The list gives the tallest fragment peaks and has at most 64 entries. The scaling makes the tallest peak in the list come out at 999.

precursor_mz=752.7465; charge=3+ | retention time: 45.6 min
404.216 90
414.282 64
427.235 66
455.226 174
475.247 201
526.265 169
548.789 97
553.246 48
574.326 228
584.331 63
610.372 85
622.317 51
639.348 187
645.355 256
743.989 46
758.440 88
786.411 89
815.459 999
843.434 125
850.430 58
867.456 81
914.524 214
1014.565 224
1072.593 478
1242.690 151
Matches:
- VEPGSNVAIFGLGTVGLAVAEGAK, probability 90%
Modifications: none | Elemental formula: C101H166N26O32 | Theoretical neutral mass: 2255.2161 Da | Explained intensity: 76% | Cleavages seen: 11 of 23 | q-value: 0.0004
Assignments: 404.216 y4 | 455.226 internal PGSNV | 475.247 y5 | 574.326 y6 | 584.331 y13-H2O 2+ | 645.355 y7 | 758.440 y8 | 815.459 y9 | 850.430 b9-NH3 | 867.456 b9 | 914.524 y10 | 1014.565 y22 2+ | 1072.593 y12 | 1242.690 y14

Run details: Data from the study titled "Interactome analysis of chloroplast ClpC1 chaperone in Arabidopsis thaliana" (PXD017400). The sample under study is from Arabidopsis thaliana. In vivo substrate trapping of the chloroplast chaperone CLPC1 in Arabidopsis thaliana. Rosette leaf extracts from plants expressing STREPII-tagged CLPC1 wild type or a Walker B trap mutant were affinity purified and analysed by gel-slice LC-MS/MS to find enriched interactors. Experimental condition: material: rosette leaf, StrepTactin affinity eluate. Peptides were generated by digestion with trypsin. Instrument: Q Exactive.